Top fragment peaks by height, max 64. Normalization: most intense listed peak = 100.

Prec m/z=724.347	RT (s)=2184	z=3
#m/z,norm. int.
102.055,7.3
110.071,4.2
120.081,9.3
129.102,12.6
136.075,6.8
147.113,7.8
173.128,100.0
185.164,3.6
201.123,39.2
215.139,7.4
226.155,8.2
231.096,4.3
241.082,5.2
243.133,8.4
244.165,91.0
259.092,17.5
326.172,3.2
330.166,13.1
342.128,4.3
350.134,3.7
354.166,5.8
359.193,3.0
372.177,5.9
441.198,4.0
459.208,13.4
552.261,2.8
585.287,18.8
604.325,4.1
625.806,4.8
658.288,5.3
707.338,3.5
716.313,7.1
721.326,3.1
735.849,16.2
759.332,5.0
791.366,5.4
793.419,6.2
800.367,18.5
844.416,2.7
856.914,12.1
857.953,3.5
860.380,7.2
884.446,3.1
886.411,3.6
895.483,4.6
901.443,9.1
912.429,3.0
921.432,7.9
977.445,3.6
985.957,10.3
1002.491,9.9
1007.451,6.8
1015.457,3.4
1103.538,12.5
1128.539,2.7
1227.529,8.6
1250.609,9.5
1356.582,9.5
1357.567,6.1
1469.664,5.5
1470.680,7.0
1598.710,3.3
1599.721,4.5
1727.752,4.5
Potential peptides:
* SLEEIEGYFTTGKMPEDPK [confident, 99%]
Modified residues: none
Chemical formula: C96H147N21O34S
Monoisotopic mass: 2170.0140 Da
Explained intensity: 81%
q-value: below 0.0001
Protein match: General substrate transporter (Amuc_0419, B2UNE5)
Precursor neutral mass: 2170.019 Da
Residues whose order the peaks leave open: S1-L2, K13-M14, P15-E16
Peaks accounted for: {"147.113": "y1 +K", "244.165": "y2 +P", "359.193": "y3 +D", "585.287": "y5 +PE", "844.416": "y7 +KM", "901.443": "y8 +G", "1002.491": "y9 +T", "1103.538": "y10 +T", "1250.609": "y11 +F", "625.806": "y11^2", "707.338": "y12^2 +Y", "1470.680": "y13 +G", "735.849": "y13^2", "1599.721": "y14 +E", "800.367": "y14^2", "856.914": "y15^2 +I", "985.957": "y17^2 +EE", "201.123": "b2 +SL", "330.166": "b3 +E", "459.208": "b4 +E", "129.102": "y1-H2O", "226.155": "y2-H2O", "791.366": "y14-H2O^2", "912.429": "y16-H2O^2", "977.445": "y17-NH3^2", "441.198": "b4-H2O", "173.128": "a2", "215.139": "internal LE-CO", "231.096": "internal EE-CO", "241.082": "internal EE-H2O", "243.133": "internal LE", "259.092": "internal EE", "342.128": "internal PED", "350.134": "internal EGY", "354.166": "internal LEE-H2O", "372.177": "internal LEE", "102.055": "imm(E)", "120.081": "imm(F)", "136.075": "imm(Y)"}

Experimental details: Sample species: Akkermansia muciniphila ATCC BAA-835. Conditions of this sample: strain: MucT (ATCC BAA-835); material: cells; medium: basal medium; treatment: vehicle control; time: 12 h. Proteolysis: trypsin. The spectra come from Orbitrap Exploris 480, and fragmentation was by HCD.